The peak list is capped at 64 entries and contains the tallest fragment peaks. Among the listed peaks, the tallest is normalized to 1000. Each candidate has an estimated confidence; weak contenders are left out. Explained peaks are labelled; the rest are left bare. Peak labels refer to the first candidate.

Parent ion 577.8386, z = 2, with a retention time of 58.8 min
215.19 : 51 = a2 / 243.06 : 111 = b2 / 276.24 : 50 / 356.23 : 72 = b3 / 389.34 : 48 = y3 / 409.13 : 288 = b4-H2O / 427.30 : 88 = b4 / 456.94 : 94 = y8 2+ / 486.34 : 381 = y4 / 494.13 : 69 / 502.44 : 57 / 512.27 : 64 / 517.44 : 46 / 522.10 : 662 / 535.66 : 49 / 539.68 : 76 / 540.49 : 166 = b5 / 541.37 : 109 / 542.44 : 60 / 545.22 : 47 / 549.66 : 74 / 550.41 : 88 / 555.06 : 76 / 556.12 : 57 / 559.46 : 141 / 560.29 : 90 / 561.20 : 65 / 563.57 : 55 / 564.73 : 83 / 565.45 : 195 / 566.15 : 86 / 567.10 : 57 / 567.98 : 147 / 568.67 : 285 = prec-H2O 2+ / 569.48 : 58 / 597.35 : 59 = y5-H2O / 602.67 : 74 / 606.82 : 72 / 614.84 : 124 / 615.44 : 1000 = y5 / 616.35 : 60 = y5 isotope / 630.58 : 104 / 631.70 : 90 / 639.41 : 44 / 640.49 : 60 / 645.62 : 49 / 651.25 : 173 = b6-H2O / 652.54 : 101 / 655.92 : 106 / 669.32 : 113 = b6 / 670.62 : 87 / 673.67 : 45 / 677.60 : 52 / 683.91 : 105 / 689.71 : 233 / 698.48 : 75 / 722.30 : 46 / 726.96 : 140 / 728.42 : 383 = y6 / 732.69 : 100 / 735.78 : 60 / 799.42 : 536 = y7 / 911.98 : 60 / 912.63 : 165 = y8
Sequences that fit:
- ELIALEPELK [99%]
Mods: none | Formula: C53H91N11O17 | Theoretical neutral mass: 1153.6594 Da | Precursor mass error: +2.8 ppm | Bond coverage: 6 of 9 | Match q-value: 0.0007

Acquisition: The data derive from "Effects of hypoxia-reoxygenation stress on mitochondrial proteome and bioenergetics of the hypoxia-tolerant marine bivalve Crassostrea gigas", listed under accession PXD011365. Taxon: Magallana gigas. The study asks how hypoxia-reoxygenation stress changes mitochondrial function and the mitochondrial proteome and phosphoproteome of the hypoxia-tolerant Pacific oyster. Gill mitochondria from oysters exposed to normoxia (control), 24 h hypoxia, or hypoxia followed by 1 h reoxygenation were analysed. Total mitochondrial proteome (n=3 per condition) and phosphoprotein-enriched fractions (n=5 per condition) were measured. Conditions of this sample: material: gill mitochondria. Enzyme: trypsin. The technique used to fragment the peptides was CID. Fragment m/z values are accurate only to about 0.5.